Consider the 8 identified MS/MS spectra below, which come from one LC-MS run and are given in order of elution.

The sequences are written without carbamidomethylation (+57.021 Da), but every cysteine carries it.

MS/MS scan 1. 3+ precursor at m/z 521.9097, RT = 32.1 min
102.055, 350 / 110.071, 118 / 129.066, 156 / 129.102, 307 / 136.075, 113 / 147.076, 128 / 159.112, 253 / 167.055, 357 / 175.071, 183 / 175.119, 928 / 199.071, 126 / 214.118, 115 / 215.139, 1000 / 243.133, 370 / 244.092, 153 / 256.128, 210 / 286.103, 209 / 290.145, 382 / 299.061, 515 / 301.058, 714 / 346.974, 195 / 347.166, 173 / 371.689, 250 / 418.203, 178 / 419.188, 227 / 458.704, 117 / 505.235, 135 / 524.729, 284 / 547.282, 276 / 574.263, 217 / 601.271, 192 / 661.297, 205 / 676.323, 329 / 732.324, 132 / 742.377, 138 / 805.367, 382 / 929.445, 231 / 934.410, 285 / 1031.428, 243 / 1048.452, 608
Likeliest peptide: IESSVNEEEKEDR
Chance of being right: 99%
Peaks accounted for:
102.055, 350 (E immonium) / 110.071, 118 (?) / 129.066, 156 (?) / 129.102, 307 (?) / 136.075, 113 (?) / 147.076, 128 (int(SS-CO)) / 159.112, 253 (?) / 167.055, 357 (?) / 175.071, 183 (int(SS)) / 175.119, 928 (y1) / 199.071, 126 (?) / 214.118, 115 (int(VN)) / 215.139, 1000 (a2) / 243.133, 370 (b2) / 244.092, 153 (int(NE)) / 256.128, 210 (?) / 286.103, 209 (?) / 290.145, 382 (y2) / 299.061, 515 (?) / 301.058, 714 (?) / 346.974, 195 (?) / 347.166, 173 (?) / 371.689, 250 (?) / 418.203, 178 (?) / 419.188, 227 (y3) / 458.704, 117 (y7-H2O++) / 505.235, 135 (?) / 524.729, 284 (y8++) / 547.282, 276 (y4) / 574.263, 217 (y9++) / 601.271, 192 (?) / 661.297, 205 (y11++) / 676.323, 329 (y5) / 732.324, 132 (?) / 742.377, 138 (?) / 805.367, 382 (y6) / 929.445, 231 (?) / 934.410, 285 (y7) / 1031.428, 243 (y8-NH3) / 1048.452, 608 (y8)

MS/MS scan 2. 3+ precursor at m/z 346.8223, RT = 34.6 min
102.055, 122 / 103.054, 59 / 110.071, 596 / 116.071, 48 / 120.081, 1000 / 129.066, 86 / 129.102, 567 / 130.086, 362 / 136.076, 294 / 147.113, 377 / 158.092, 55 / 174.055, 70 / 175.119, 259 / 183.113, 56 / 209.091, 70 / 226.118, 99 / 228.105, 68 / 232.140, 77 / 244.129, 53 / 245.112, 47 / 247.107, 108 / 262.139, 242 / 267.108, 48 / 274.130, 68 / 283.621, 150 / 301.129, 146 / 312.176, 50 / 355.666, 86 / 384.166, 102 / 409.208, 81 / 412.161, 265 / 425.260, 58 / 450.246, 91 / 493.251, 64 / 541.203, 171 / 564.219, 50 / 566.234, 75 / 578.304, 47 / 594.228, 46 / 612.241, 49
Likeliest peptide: EYHEAFDK
Chance of being right: 90%
Peaks accounted for:
102.055, 122 (a1) / 103.054, 59 (?) / 110.071, 596 (H immonium) / 116.071, 48 (?) / 120.081, 1000 (F immonium) / 129.066, 86 (?) / 129.102, 567 (y1-H2O) / 130.086, 362 (y1-NH3) / 136.076, 294 (Y immonium) / 147.113, 377 (y1) / 158.092, 55 (?) / 174.055, 70 (?) / 175.119, 259 (?) / 183.113, 56 (?) / 209.091, 70 (?) / 226.118, 99 (?) / 228.105, 68 (?) / 232.140, 77 (?) / 244.129, 53 (y2-H2O) / 245.112, 47 (y2-NH3) / 247.107, 108 (?) / 262.139, 242 (y2) / 267.108, 48 (int(HE)) / 274.130, 68 (?) / 283.621, 150 (?) / 301.129, 146 (int(YH)) / 312.176, 50 (?) / 355.666, 86 (?) / 384.166, 102 (?) / 409.208, 81 (y3) / 412.161, 265 (b3-H2O) / 425.260, 58 (?) / 450.246, 91 (?) / 493.251, 64 (?) / 541.203, 171 (b4-H2O) / 564.219, 50 (?) / 566.234, 75 (?) / 578.304, 47 (?) / 594.228, 46 (?) / 612.241, 49 (b5-H2O)

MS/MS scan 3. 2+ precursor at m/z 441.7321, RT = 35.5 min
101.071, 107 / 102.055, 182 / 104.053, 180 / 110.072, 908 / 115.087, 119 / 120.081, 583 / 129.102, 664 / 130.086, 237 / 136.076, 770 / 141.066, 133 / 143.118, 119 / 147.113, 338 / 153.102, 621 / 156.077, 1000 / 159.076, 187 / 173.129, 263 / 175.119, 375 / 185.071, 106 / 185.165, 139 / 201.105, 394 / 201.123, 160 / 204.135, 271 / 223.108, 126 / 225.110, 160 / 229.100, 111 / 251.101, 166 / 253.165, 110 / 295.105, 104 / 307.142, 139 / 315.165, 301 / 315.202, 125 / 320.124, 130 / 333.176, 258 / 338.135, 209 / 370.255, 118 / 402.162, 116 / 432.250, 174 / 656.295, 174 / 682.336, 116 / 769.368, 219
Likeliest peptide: ISSYVEGK
Chance of being right: 99%
Peaks accounted for:
101.071, 107 (?) / 102.055, 182 (E immonium) / 104.053, 180 (?) / 110.072, 908 (?) / 115.087, 119 (?) / 120.081, 583 (?) / 129.102, 664 (y1-H2O) / 130.086, 237 (y1-NH3) / 136.076, 770 (Y immonium) / 141.066, 133 (?) / 143.118, 119 (?) / 147.113, 338 (y1) / 153.102, 621 (?) / 156.077, 1000 (?) / 159.076, 187 (?) / 173.129, 263 (a2) / 175.119, 375 (?) / 185.071, 106 (?) / 185.165, 139 (?) / 201.105, 394 (?) / 201.123, 160 (b2) / 204.135, 271 (y2) / 223.108, 126 (?) / 225.110, 160 (?) / 229.100, 111 (?) / 251.101, 166 (?) / 253.165, 110 (?) / 295.105, 104 (?) / 307.142, 139 (?) / 315.165, 301 (y3-H2O) / 315.202, 125 (?) / 320.124, 130 (int(SSY-H2O)) / 333.176, 258 (y3) / 338.135, 209 (int(SSY)) / 370.255, 118 (?) / 402.162, 116 (?) / 432.250, 174 (y4) / 656.295, 174 (?) / 682.336, 116 (y6) / 769.368, 219 (y7)

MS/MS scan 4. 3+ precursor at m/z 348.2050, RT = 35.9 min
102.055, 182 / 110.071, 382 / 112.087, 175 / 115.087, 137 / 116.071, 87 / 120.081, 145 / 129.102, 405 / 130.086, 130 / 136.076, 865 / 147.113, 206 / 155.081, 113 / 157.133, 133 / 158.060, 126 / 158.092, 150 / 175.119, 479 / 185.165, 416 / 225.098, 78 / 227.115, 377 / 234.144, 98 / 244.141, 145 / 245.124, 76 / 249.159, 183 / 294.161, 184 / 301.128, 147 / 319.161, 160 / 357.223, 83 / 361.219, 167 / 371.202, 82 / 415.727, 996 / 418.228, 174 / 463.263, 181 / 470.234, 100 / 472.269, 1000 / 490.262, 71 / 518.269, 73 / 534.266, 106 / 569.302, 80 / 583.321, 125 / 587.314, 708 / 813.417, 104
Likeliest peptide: VLSRPEVSR
Chance of being right: 99%
Peaks accounted for:
102.055, 182 (E immonium) / 110.071, 382 (?) / 112.087, 175 (R-NH3 immonium) / 115.087, 137 (?) / 116.071, 87 (?) / 120.081, 145 (?) / 129.102, 405 (?) / 130.086, 130 (?) / 136.076, 865 (?) / 147.113, 206 (?) / 155.081, 113 (?) / 157.133, 133 (?) / 158.060, 126 (?) / 158.092, 150 (y1-NH3) / 175.119, 479 (y1) / 185.165, 416 (a2) / 225.098, 78 (?) / 227.115, 377 (?) / 234.144, 98 (?) / 244.141, 145 (y2-H2O) / 245.124, 76 (y2-NH3) / 249.159, 183 (?) / 294.161, 184 (y5++) / 301.128, 147 (?) / 319.161, 160 (?) / 357.223, 83 (int(LSR)) / 361.219, 167 (y3) / 371.202, 82 (?) / 415.727, 996 (y7++) / 418.228, 174 (?) / 463.263, 181 (y8-H2O++) / 470.234, 100 (int(SRPE)) / 472.269, 1000 (y8++) / 490.262, 71 (y4) / 518.269, 73 (?) / 534.266, 106 (?) / 569.302, 80 (y5-H2O) / 583.321, 125 (?) / 587.314, 708 (y5) / 813.417, 104 (y7-NH3)

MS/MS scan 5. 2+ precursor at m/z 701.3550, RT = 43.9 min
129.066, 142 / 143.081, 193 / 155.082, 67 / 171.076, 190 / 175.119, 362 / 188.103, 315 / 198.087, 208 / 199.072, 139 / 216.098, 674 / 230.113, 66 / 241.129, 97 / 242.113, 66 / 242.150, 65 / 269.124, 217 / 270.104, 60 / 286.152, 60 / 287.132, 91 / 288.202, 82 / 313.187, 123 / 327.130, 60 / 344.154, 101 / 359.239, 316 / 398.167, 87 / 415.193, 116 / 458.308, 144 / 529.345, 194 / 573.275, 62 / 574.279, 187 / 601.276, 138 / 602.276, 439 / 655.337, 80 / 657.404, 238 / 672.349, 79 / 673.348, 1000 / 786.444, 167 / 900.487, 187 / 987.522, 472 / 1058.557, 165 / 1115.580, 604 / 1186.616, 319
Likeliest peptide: NTAGASNEQAVALR
Chance of being right: 99%
Peaks accounted for:
129.066, 142 (int(AG)) / 143.081, 193 (?) / 155.082, 67 (?) / 171.076, 190 (?) / 175.119, 362 (y1) / 188.103, 315 (a2) / 198.087, 208 (b2-H2O) / 199.072, 139 (b2-NH3) / 216.098, 674 (b2) / 230.113, 66 (int(TAG)) / 241.129, 97 (?) / 242.113, 66 (?) / 242.150, 65 (int(AVA)) / 269.124, 217 (b3-H2O) / 270.104, 60 (?) / 286.152, 60 (?) / 287.132, 91 (b3) / 288.202, 82 (y2) / 313.187, 123 (?) / 327.130, 60 (b4-NH3) / 344.154, 101 (b4) / 359.239, 316 (y3) / 398.167, 87 (b5-NH3) / 415.193, 116 (b5) / 458.308, 144 (y4) / 529.345, 194 (y5) / 573.275, 62 (?) / 574.279, 187 (?) / 601.276, 138 (?) / 602.276, 439 (?) / 655.337, 80 (?) / 657.404, 238 (y6) / 672.349, 79 (?) / 673.348, 1000 (?) / 786.444, 167 (y7) / 900.487, 187 (y8) / 987.522, 472 (y9) / 1058.557, 165 (y10) / 1115.580, 604 (y11) / 1186.616, 319 (y12)

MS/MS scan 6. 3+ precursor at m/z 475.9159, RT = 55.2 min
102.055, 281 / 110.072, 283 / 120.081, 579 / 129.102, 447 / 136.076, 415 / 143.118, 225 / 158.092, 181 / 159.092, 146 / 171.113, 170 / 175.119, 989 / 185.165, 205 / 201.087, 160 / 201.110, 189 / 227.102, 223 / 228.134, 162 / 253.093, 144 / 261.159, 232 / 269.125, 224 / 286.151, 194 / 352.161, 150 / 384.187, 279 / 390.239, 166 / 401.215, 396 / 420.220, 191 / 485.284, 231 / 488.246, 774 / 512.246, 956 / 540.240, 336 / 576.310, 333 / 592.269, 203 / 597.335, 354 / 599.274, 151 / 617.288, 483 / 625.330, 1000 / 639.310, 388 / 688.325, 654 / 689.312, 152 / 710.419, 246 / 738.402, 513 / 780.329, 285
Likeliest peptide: ERPELLAESPER
Chance of being right: 99%
Peaks accounted for:
102.055, 281 (a1) / 110.072, 283 (?) / 120.081, 579 (?) / 129.102, 447 (?) / 136.076, 415 (?) / 143.118, 225 (?) / 158.092, 181 (y1-NH3) / 159.092, 146 (?) / 171.113, 170 (?) / 175.119, 989 (y1) / 185.165, 205 (?) / 201.087, 160 (int(AE)) / 201.110, 189 (y3++) / 227.102, 223 (int(PE)) / 228.134, 162 (?) / 253.093, 144 (?) / 261.159, 232 (?) / 269.125, 224 (b2-NH3) / 286.151, 194 (b2) / 352.161, 150 (?) / 384.187, 279 (y3-NH3) / 390.239, 166 (?) / 401.215, 396 (y3) / 420.220, 191 (?) / 485.284, 231 (?) / 488.246, 774 (y4) / 512.246, 956 (b4) / 540.240, 336 (?) / 576.310, 333 (?) / 592.269, 203 (?) / 597.335, 354 (a5) / 599.274, 151 (y5-H2O) / 617.288, 483 (y5) / 625.330, 1000 (b5) / 639.310, 388 (?) / 688.325, 654 (y6) / 689.312, 152 (?) / 710.419, 246 (?) / 738.402, 513 (?) / 780.329, 285 (?)

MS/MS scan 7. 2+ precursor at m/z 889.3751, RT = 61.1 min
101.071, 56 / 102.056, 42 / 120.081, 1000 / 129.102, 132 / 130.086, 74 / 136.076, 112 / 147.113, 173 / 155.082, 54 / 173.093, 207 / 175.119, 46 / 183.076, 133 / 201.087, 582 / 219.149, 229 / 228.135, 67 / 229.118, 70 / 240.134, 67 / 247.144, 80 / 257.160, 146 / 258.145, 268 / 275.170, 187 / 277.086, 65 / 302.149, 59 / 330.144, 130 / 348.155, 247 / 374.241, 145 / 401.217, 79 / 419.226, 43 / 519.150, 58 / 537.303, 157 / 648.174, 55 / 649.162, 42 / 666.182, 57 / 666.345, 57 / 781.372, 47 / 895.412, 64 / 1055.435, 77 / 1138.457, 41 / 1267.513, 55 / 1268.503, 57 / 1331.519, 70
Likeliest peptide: EAFVEM(ox)CNDEYVQK
Chance of being right: 99%
Peaks accounted for:
101.071, 56 (Q immonium) / 102.056, 42 (a1) / 120.081, 1000 (F immonium) / 129.102, 132 (y1-H2O) / 130.086, 74 (y1-NH3) / 136.076, 112 (Y immonium) / 147.113, 173 (y1) / 155.082, 54 (?) / 173.093, 207 (a2) / 175.119, 46 (?) / 183.076, 133 (b2-H2O) / 201.087, 582 (b2) / 219.149, 229 (int(FV-CO)) / 228.135, 67 (int(VQ)) / 229.118, 70 (int(VE)) / 240.134, 67 (?) / 247.144, 80 (int(FV)) / 257.160, 146 (y2-H2O) / 258.145, 268 (y2-NH3) / 275.170, 187 (y2) / 277.086, 65 (int(EM(ox))) / 302.149, 59 (?) / 330.144, 130 (b3-H2O) / 348.155, 247 (b3) / 374.241, 145 (y3) / 401.217, 79 (?) / 419.226, 43 (?) / 519.150, 58 (int(CNDE)) / 537.303, 157 (y4) / 648.174, 55 (?) / 649.162, 42 (?) / 666.182, 57 (?) / 666.345, 57 (y5) / 781.372, 47 (y6) / 895.412, 64 (y7) / 1055.435, 77 (y8) / 1138.457, 41 (?) / 1267.513, 55 (?) / 1268.503, 57 (?) / 1331.519, 70 (y10)

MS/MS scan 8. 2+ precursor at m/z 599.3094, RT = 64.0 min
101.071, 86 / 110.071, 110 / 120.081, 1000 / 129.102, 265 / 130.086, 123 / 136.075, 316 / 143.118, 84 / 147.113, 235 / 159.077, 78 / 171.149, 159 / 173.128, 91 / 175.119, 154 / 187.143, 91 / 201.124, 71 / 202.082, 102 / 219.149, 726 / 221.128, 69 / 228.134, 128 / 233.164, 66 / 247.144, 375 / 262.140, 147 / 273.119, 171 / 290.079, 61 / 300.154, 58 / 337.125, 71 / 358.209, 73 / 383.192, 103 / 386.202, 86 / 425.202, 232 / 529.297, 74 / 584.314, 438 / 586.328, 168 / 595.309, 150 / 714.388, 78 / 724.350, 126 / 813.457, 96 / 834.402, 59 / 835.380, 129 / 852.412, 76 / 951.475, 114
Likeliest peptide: VFVQEGIYDK
Chance of being right: 99%
Peaks accounted for:
101.071, 86 (Q immonium) / 110.071, 110 (?) / 120.081, 1000 (F immonium) / 129.102, 265 (y1-H2O) / 130.086, 123 (y1-NH3) / 136.075, 316 (Y immonium) / 143.118, 84 (?) / 147.113, 235 (y1) / 159.077, 78 (?) / 171.149, 159 (?) / 173.128, 91 (?) / 175.119, 154 (?) / 187.143, 91 (?) / 201.124, 71 (?) / 202.082, 102 (?) / 219.149, 726 (a2) / 221.128, 69 (?) / 228.134, 128 (int(VQ)) / 233.164, 66 (?) / 247.144, 375 (b2) / 262.140, 147 (y2) / 273.119, 171 (?) / 290.079, 61 (?) / 300.154, 58 (int(EGI)) / 337.125, 71 (?) / 358.209, 73 (?) / 383.192, 103 (?) / 386.202, 86 (?) / 425.202, 232 (y3) / 529.297, 74 (?) / 584.314, 438 (?) / 586.328, 168 (?) / 595.309, 150 (y5) / 714.388, 78 (?) / 724.350, 126 (y6) / 813.457, 96 (?) / 834.402, 59 (y7-H2O) / 835.380, 129 (y7-NH3) / 852.412, 76 (y7) / 951.475, 114 (y8)

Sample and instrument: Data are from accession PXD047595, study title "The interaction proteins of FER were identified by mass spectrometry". Species sampled: Arabidopsis thaliana. Immunoprecipitation-mass spectrometry was used to identify proteins interacting with the receptor-like kinase FERONIA in Arabidopsis, using FER-GFP transgenic plants. A control pull-down was compared with FER-GFP pull-downs at 0 h and 6 h. Sample details: genotype: FER-GFP transgenic; treatment: FER-GFP pull-down. Digestion protease: trypsin. Peptides were fragmented with HCD and the spectra were recorded on Q Exactive Plus.